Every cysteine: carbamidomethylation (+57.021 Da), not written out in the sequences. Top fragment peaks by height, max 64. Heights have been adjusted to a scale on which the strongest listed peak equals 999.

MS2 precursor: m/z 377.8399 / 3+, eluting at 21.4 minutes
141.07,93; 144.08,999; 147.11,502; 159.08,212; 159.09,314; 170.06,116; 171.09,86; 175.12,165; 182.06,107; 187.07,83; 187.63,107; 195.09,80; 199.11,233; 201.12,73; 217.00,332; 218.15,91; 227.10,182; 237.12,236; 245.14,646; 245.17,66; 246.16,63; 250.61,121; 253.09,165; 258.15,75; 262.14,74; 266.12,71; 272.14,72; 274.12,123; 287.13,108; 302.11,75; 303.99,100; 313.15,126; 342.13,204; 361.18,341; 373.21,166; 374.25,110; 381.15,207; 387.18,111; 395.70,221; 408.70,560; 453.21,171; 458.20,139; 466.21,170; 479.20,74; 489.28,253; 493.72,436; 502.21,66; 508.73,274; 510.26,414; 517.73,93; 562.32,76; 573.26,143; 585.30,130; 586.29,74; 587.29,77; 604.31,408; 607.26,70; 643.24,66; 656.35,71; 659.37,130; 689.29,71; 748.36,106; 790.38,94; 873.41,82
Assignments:
| m/z | ion |
|---|---|
| 147.11 | y1 +K |
| 218.15 | y2 +A |
| 374.25 | y3 +R |
| 187.63 | y3^2 |
| 489.28 | y4 +D |
| 245.14 | y4^2 |
| 604.31 | y5 +D |
| 790.38 | y6 +W |
| 395.70 | y6^2 |
| 453.21 | y7^2 +D |
| 517.73 | y8^2 +E |
| 227.10 | b2 +PE |
| 342.13 | b3 +D |
| 643.24 | b5 +WD |
| 201.12 | y2-NH3 |
| 586.29 | y5-H2O |
| 387.18 | y6-NH3^2 |
| 508.73 | y8-H2O^2 |
| 199.11 | a2 |
| 458.20 | DDRA internal |
| 159.09 | imm(W) |
Rank 1: PEDWDDRAK
Confidence: near certain
Other possibilities: none
Modified residues: none | Calculated monoisotopic mass: 1130.4993 Da | Precursor mass error: -1.2 ppm | Intensity explained: 38% | Cleavages seen: 8 of 8 | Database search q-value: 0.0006

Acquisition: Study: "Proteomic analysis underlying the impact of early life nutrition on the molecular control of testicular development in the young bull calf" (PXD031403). Species of origin: Bos taurus. Recorded for this sample: material: testes parenchyma. Digested with trypsin. Tandem mass spectra were obtained on Q Exactive by means of HCD fragmentation.